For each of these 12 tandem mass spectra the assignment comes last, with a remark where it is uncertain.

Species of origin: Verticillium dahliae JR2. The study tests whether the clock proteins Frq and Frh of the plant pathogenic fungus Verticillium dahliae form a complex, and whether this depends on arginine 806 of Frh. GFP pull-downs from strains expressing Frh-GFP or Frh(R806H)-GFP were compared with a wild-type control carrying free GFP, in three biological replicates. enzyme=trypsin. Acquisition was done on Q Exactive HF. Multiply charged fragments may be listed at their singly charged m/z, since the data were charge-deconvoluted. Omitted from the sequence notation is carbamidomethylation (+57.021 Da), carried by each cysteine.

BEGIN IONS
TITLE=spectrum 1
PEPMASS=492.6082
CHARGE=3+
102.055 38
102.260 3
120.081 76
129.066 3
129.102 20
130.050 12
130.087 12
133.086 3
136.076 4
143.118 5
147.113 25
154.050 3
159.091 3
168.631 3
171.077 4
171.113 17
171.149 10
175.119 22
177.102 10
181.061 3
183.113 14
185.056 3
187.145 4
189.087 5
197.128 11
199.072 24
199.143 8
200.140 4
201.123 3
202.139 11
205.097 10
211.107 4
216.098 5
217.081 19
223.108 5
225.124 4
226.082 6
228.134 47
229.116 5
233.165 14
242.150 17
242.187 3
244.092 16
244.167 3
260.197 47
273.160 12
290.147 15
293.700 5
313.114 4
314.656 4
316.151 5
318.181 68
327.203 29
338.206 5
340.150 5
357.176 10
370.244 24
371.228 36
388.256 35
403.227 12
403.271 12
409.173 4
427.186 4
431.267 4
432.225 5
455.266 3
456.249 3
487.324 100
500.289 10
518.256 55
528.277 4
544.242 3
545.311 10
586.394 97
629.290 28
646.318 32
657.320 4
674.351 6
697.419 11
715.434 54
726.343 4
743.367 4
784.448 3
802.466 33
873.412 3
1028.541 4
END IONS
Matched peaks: 147.11 -> y1, 260.20 -> y2, 388.26 -> y3, 487.32 -> y4, 244.17 -> y4^2, 586.39 -> y5, 293.70 -> y5^2, 715.43 -> y6, 802.47 -> y7, 171.11 -> b2, 318.18 -> b3, 431.27 -> b4, 545.31 -> b5, 674.35 -> b6, 129.10 -> y1-H2O, 130.09 -> y1-NH3, 242.19 -> y2-H2O, 370.24 -> y3-H2O, 371.23 -> y3-NH3, 697.42 -> y6-H2O, 528.28 -> b5-NH3, 657.32 -> b6-NH3, 743.37 -> b7-H2O, 143.12 -> a2, 403.27 -> a4, 171.15 -> internal VV-CO, 177.10 -> internal GF-CO, 189.09 -> internal ES-CO, 199.07 -> internal ES-H2O, 199.14 -> internal VV, 200.14 -> internal LN-CO, 201.12 -> internal EV-CO, 205.10 -> internal GF, 211.11 -> internal EV-H2O, 216.10 -> internal NE-CO, 217.08 -> internal ES, 226.08 -> internal NE-H2O, 228.13 -> internal LN, 229.12 -> internal EV, 242.15 -> internal QL, 244.09 -> internal NE, 316.15 -> internal SEV, 327.20 -> internal VVQ, 357.18 -> internal LNE, 432.23 -> internal GFLN, 456.25 -> internal EVVQ, 102.06 -> imm. E, 120.08 -> imm. F
Top candidate: LGFLNESEVVQLK
Probability: 0.99

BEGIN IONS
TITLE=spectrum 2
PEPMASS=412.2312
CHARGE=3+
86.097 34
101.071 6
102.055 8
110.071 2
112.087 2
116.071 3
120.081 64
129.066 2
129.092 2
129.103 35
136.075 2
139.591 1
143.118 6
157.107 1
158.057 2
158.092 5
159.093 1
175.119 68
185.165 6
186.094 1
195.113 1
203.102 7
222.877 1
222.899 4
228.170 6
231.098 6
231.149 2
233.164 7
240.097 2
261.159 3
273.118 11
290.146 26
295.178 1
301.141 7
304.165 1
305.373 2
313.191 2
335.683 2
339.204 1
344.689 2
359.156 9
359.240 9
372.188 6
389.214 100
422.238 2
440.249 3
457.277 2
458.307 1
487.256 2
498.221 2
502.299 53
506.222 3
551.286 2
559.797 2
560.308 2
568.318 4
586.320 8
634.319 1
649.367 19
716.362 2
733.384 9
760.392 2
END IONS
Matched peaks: 175.12 -> y1, 290.15 -> y2, 389.21 -> y3, 195.11 -> y3^2, 502.30 -> y4, 649.37 -> y5, 228.17 -> b2, 586.32 -> b5, 733.38 -> b6, 157.11 -> y1-H2O, 158.09 -> y1-NH3, 273.12 -> y2-NH3, 372.19 -> y3-NH3, 760.39 -> y6-NH3, 559.80 -> y9-NH3^2, 440.25 -> b4-H2O, 716.36 -> b6-NH3, 203.10 -> internal TE-CO, 231.10 -> internal TE, 233.16 -> internal FL-CO, 261.16 -> internal FL, 359.16 -> internal TEQ, 506.22 -> internal TEQF, 86.10 -> imm. L/I, 101.07 -> imm. Q, 102.06 -> imm. E, 112.09 -> imm. R-NH3, 120.08 -> imm. F
Top candidate: VKTEQFLVDR
Probability: 0.98

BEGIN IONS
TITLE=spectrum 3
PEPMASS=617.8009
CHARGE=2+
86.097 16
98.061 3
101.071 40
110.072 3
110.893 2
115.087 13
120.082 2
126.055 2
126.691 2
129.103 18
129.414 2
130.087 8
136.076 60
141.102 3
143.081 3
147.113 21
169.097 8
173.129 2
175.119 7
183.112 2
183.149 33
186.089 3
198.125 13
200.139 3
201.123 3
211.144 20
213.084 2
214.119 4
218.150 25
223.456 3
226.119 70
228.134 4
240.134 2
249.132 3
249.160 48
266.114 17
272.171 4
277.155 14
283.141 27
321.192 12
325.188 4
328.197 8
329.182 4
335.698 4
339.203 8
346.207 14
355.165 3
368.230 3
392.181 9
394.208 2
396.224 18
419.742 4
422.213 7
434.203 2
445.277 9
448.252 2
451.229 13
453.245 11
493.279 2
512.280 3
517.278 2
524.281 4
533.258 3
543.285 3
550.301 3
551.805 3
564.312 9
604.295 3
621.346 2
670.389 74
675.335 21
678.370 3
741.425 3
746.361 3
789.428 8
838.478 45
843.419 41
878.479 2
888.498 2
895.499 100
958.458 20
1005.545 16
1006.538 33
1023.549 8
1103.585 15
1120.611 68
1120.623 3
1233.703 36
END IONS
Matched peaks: 147.11 -> y1, 533.26 -> y4, 604.30 -> y5, 675.34 -> y6, 746.36 -> y7, 843.42 -> y8, 422.21 -> y8^2, 958.46 -> y9, 277.16 -> b2, 392.18 -> b3, 129.10 -> y1-H2O, 130.09 -> y1-NH3, 249.16 -> a2, 214.12 -> internal AAA, 240.13 -> internal PAA, 86.10 -> imm. L/I, 101.07 -> imm. Q, 136.08 -> imm. Y
Top candidate: YLDPAAAQEEK
Probability: 0.99

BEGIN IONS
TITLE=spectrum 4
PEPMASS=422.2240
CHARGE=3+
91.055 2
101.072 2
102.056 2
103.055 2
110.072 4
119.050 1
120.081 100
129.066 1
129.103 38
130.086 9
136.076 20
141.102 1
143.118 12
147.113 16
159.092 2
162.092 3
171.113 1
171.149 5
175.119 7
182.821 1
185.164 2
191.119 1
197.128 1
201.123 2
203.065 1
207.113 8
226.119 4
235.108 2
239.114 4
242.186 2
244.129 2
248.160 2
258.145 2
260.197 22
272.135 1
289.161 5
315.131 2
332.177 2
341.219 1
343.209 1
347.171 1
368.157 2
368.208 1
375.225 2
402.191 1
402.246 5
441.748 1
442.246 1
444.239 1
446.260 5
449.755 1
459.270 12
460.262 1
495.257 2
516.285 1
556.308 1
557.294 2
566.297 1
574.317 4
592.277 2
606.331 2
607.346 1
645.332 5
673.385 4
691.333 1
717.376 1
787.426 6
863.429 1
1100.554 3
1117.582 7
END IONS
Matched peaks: 147.11 -> y1, 260.20 -> y2, 375.23 -> y3, 446.26 -> y4, 574.32 -> y5, 673.39 -> y6, 787.43 -> y7, 1117.58 -> y10, 235.11 -> b2, 592.28 -> b5, 691.33 -> b6, 129.10 -> y1-H2O, 130.09 -> y1-NH3, 242.19 -> y2-H2O, 556.31 -> y5-H2O, 557.29 -> y5-NH3, 449.76 -> y8-NH3^2, 1100.55 -> b10-H2O, 207.11 -> a2, 203.07 -> internal SD, 244.13 -> internal DK, 315.13 -> internal QAD, 101.07 -> imm. Q, 120.08 -> imm. F
Top candidate: FSDKNVQADLK
Probability: 0.99

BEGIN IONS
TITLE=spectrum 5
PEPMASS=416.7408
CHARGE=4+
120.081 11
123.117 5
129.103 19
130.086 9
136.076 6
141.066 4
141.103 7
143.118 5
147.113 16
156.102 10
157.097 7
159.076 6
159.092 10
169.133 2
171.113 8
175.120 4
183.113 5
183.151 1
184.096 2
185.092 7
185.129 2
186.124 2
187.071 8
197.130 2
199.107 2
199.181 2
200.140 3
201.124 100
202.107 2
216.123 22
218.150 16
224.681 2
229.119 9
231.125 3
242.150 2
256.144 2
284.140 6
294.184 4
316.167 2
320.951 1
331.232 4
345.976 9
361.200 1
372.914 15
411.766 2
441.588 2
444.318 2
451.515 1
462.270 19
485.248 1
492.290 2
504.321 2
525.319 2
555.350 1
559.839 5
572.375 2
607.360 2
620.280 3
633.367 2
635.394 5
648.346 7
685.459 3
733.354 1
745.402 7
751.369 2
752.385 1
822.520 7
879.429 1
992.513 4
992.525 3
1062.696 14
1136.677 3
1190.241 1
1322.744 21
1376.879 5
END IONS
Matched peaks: 147.11 -> y1, 218.15 -> y2, 331.23 -> y3, 444.32 -> y4, 572.38 -> y5, 685.46 -> y6, 822.52 -> y7, 411.77 -> y7^2, 504.32 -> y9^2, 1136.68 -> y10, 633.37 -> y11^2, 1322.74 -> y12, 441.59 -> y12^3, 229.12 -> b2, 129.10 -> y1-H2O, 130.09 -> y1-NH3, 200.14 -> y2-H2O, 555.35 -> y5-NH3, 559.84 -> y10-H2O^2, 201.12 -> a2, 143.12 -> internal LG-CO, 159.08 -> internal GE-CO, 171.11 -> internal LG, 185.13 -> internal IA, 186.12 -> internal GK, 187.07 -> internal GE, 242.15 -> internal IQ, 492.29 -> internal HIQI
Top candidate: DILGEEGKHIQIIAK
Probability: 0.99

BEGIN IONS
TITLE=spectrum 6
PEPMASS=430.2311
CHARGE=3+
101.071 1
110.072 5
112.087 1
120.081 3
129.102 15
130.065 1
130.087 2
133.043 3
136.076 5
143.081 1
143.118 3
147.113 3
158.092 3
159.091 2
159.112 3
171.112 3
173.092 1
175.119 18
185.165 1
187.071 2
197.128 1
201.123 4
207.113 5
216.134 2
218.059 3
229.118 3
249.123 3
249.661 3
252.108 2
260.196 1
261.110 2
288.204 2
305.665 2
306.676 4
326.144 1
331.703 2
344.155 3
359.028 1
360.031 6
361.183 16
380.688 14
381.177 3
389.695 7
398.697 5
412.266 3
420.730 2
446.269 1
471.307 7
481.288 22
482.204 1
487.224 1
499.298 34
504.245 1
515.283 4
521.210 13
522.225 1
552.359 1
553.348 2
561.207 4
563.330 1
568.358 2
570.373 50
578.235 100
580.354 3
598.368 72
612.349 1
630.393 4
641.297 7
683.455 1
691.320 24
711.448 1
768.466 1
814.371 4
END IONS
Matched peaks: 175.12 -> y1, 361.18 -> y3, 521.21 -> y4, 261.11 -> y4^2, 578.24 -> y5, 691.32 -> y6, 412.27 -> b4, 499.30 -> b5, 598.37 -> b6, 711.45 -> b7, 768.47 -> b8, 158.09 -> y1-NH3, 344.16 -> y3-NH3, 252.11 -> y4-H2O^2, 561.21 -> y5-NH3, 481.29 -> b5-H2O, 580.35 -> b6-H2O, 570.37 -> a6, 683.46 -> a7, 143.08 -> internal AA, 143.12 -> internal IG-CO, 171.11 -> internal IG, 187.07 -> internal GE, 218.06 -> internal GC, 112.09 -> imm. R-NH3, 133.04 -> imm. C(cam)
Top candidate: RLAASVIGCGER
Probability: 0.99

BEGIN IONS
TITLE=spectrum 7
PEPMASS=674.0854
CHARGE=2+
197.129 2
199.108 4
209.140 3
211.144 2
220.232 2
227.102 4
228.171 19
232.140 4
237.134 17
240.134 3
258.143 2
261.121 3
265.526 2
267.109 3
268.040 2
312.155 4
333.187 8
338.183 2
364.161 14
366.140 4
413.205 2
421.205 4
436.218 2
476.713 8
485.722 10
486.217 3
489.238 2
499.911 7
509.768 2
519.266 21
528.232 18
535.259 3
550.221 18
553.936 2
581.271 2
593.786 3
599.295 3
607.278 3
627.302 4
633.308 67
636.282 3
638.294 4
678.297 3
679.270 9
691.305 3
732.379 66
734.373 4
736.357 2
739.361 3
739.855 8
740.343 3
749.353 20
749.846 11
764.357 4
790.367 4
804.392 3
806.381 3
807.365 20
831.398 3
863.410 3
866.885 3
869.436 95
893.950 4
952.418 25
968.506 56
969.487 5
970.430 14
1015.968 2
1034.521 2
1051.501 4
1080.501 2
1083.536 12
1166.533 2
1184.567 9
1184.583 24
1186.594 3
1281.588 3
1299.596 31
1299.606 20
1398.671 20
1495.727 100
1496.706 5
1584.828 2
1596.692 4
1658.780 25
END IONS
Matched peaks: no assignments
Top candidate: no peptide assigned

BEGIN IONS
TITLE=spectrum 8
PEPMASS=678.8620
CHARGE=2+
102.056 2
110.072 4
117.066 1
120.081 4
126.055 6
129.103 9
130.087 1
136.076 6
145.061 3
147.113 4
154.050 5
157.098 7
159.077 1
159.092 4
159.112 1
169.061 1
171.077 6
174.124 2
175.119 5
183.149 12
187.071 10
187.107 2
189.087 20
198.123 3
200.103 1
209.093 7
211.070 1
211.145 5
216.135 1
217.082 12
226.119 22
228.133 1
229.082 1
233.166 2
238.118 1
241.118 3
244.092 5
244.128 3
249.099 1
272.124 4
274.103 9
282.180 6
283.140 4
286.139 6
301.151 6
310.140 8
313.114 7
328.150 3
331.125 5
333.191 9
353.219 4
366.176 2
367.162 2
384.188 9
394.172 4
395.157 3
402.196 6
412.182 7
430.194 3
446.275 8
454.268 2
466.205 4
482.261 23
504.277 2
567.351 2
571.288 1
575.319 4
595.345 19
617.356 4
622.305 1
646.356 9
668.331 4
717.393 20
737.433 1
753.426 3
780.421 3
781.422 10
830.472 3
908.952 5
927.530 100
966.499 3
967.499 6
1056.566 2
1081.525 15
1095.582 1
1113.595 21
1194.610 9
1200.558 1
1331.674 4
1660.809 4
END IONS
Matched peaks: 175.12 -> y1, 1056.57 -> y10, 1113.60 -> y11, 244.13 -> b2, 301.15 -> b3, 402.20 -> b4, 1095.58 -> b11, 571.29 -> y5-NH3, 668.33 -> y6-NH3, 226.12 -> b2-H2O, 283.14 -> b3-H2O, 384.19 -> b4-H2O, 216.14 -> a2
Top candidate: KDGTKAAPPTQSR
Probability: 0.40

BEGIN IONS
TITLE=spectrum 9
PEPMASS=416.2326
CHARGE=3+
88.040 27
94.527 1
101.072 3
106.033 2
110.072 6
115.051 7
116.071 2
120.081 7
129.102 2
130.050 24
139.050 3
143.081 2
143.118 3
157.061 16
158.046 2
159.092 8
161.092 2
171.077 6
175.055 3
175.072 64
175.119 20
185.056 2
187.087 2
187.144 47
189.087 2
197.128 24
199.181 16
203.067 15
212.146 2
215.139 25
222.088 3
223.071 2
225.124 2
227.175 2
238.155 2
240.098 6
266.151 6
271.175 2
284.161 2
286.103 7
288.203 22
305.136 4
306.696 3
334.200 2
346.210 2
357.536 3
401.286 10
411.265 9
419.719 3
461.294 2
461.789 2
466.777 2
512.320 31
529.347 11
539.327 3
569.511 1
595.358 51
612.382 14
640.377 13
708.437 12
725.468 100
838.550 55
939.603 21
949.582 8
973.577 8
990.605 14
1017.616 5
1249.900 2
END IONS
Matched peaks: no assignments
Top candidate: no reliable match

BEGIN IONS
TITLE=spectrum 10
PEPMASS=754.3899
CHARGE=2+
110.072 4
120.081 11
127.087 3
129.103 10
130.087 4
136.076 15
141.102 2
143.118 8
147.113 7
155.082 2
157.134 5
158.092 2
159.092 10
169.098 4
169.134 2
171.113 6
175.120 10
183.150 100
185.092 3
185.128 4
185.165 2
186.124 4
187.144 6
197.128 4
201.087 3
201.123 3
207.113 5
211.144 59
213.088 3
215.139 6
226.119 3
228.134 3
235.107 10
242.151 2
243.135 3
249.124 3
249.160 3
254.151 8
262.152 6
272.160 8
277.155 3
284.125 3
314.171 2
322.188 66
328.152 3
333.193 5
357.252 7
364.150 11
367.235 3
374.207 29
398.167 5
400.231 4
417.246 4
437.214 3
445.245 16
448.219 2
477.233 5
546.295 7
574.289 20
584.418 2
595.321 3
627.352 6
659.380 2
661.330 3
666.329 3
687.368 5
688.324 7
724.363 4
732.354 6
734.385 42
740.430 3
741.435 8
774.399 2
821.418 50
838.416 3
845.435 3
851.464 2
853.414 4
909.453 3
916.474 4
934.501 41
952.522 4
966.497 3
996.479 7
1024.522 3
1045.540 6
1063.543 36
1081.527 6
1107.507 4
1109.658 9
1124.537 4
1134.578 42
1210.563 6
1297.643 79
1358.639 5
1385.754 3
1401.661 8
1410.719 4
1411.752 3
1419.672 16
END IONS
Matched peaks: 175.12 -> y1, 322.19 -> y2, 437.21 -> y3, 734.39 -> y6, 821.42 -> y7, 934.50 -> y8, 1063.54 -> y9, 1134.58 -> y10, 1297.64 -> y11, 1410.72 -> y12, 211.14 -> b2, 374.21 -> b3, 445.25 -> b4, 574.29 -> b5, 687.37 -> b6, 774.40 -> b7, 158.09 -> y1-NH3, 1045.54 -> y9-H2O, 952.52 -> b9-H2O, 183.15 -> a2, 546.30 -> a5, 659.38 -> a6, 169.13 -> internal PV-CO, 185.09 -> internal SP, 197.13 -> internal PV, 201.09 -> internal AE, 201.12 -> internal LS, 207.11 -> internal YA-CO, 215.14 -> internal EL-CO, 235.11 -> internal YA, 243.14 -> internal EL, 249.16 -> internal IY-CO, 277.16 -> internal IY, 314.17 -> internal AEL, 364.15 -> internal YAE, 477.23 -> internal IYAE, 120.08 -> imm. F, 136.08 -> imm. Y
Top candidate: PIYAELSPVTDFR
Probability: 0.90

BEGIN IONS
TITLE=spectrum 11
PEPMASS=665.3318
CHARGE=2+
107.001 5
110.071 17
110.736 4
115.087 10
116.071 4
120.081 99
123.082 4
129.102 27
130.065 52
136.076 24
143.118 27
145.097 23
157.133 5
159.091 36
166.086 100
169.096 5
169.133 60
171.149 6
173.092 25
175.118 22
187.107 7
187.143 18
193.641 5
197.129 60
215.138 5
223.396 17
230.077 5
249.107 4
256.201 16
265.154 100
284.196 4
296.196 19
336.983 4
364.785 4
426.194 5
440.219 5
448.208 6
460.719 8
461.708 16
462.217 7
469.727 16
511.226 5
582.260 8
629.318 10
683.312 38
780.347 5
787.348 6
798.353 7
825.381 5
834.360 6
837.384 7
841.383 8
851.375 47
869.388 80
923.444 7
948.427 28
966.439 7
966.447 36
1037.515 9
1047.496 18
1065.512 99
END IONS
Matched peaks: no assignments
Top candidate: none found

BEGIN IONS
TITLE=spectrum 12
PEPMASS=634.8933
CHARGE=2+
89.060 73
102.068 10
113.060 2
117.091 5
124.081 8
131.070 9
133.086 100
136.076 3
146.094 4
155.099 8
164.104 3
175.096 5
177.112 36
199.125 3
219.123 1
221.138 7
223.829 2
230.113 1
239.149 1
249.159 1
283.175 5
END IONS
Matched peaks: no assignments
Top candidate: not identified